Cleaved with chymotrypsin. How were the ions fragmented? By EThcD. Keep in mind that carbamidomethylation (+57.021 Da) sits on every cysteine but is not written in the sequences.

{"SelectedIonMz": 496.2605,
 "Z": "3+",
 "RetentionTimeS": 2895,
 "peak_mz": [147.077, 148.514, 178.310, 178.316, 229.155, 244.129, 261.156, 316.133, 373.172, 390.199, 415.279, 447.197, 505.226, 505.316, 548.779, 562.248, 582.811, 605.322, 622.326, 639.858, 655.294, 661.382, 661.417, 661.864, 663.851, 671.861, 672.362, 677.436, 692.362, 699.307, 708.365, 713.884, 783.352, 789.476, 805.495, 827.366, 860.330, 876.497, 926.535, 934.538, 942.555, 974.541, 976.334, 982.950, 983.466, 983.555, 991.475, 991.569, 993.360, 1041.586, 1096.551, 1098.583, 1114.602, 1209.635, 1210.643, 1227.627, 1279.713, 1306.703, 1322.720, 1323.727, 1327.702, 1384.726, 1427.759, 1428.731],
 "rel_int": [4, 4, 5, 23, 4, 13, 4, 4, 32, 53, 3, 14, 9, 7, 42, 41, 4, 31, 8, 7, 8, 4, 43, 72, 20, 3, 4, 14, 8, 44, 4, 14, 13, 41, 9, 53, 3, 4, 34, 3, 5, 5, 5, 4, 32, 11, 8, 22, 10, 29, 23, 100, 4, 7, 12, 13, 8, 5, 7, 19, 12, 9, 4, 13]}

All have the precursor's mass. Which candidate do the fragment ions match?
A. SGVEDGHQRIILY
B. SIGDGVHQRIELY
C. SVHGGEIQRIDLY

Final answer: A, SGVEDGHQRIILY. Match counts for b, y, c and z ions: 30 for A, 9 for B and 5 for C.

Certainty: high, 99%
Peak annotations: y5 677.436, y6 805.495, y7 942.555, y9 1114.602, y10^2 622.326, y11^2 671.861, z4 505.316, z5 661.417, z6 789.476, z7 926.535, z8 983.555, z9 1098.583, z10 1227.627, z11^2 663.851, z12^2 692.362, b3 244.129, b4 373.172, c3 261.156, c4 390.199, c5 505.226, c6 562.248, c7 699.307, c8 827.366, c9 983.466, c10 1096.551, c10^2 548.779, c11 1209.635, c11^2 605.322, c12 1322.720, c12^2 661.864, z11+H 1327.702, z12+H 1384.726, y11^2 isotope 672.362